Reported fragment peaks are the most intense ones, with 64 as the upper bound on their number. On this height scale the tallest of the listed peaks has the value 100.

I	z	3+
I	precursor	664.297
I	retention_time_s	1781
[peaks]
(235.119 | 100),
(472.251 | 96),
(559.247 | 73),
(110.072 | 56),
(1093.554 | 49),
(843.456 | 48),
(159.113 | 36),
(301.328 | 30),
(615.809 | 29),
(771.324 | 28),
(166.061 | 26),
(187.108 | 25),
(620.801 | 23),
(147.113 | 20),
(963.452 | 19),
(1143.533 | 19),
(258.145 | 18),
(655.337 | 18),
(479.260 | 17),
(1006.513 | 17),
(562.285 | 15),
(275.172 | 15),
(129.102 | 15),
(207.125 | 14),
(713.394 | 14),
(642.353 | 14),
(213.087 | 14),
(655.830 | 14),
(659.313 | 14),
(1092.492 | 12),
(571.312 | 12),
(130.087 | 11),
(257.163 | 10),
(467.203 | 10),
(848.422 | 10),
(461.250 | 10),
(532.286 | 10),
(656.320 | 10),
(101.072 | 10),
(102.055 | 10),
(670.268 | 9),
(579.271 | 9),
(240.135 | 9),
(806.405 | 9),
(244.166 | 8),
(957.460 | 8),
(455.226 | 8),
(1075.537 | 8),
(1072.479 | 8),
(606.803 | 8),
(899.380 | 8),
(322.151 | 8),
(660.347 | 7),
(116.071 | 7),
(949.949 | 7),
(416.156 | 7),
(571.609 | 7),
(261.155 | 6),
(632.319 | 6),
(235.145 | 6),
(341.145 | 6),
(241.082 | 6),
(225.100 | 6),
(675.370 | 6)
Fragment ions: 101.072 Imm-Q, 102.055 Imm-E, 129.102 y1-H2O, 130.087 y1-NH3, 147.113 y1, 257.163 y2-H2O, 258.145 y2-NH3, 275.172 y2, 341.145 internal PDQ, 461.250 y3, 532.286 y4, 559.247 b5, 660.347 y5, 771.324 b7, 848.422 y7, 899.380 b8, 963.452 y8, 1092.492 y9
Possible sequences:
1) REGTDPDQEDSTQAWQK (confidence 0.99)
Modified residues: none | Theoretical neutral mass: 1989.8664 Da | Matched intensity: 25% | Bonds covered: 10 of 16 | Residues whose order the peaks leave open: R1-D5, P6-D7, S11-T12
Likely interfering peptide: PHSYPALSAEQK [z=2] - 235.119 b2, 322.151 b3, 562.285 y5, 675.370 y6, 843.456 y8, 1006.513 y9, 1093.554 y10

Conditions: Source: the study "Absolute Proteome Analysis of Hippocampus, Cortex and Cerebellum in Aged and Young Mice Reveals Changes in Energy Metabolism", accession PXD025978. The sample was sourced from Mus musculus. Sample details: strain: C57BL/10J; extract: SDS lysate, MED FASP LysC and trypsin digest. Cleavage enzyme: trypsin. These are HCD spectra acquired on Q Exactive HF.